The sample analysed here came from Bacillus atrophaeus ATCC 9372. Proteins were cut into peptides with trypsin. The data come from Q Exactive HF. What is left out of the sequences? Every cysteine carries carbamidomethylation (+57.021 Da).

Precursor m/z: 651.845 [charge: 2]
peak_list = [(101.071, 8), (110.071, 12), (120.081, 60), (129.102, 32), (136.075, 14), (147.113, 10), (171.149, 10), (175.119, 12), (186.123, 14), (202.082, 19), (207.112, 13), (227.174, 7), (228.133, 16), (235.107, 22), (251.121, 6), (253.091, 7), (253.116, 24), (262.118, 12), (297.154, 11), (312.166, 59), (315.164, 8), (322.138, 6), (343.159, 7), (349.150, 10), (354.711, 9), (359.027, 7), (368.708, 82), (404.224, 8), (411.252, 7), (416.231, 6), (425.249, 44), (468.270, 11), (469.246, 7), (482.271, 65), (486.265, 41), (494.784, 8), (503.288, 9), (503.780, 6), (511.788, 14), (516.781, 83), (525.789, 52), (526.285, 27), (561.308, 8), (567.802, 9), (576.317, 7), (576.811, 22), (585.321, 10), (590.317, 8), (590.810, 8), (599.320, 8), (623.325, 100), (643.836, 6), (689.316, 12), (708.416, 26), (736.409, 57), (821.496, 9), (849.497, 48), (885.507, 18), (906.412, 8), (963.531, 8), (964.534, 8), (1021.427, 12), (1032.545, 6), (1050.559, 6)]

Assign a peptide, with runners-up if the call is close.
1. RLTDHILNSFS	0.99

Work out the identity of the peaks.
- imm H, 110.071
- imm F, 120.081
- internal NS, 202.082
- internal IL, 227.174
- internal LN, 228.133
- y2-H2O, 235.107
- internal DH, 253.091
- y2, 253.116
- internal LNS-H2O, 297.154
- b5++, 312.166
- internal LNS, 315.164
- y3-H2O, 322.138
- internal NSF, 349.150
- b6++, 368.708
- b7++, 425.249
- b8++, 482.271
- b4, 486.265
- b9-H2O++, 516.781
- b9++, 525.789
- b10-H2O++, 590.317
- b10-NH3++, 590.810
- b10++, 599.320
- b5, 623.325
- a6, 708.416
- b6, 736.409
- a7, 821.496
- b7, 849.497
- b8, 963.531
- b8 13C, 964.534
- b9-H2O, 1032.545
- b9, 1050.559

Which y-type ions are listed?
y2.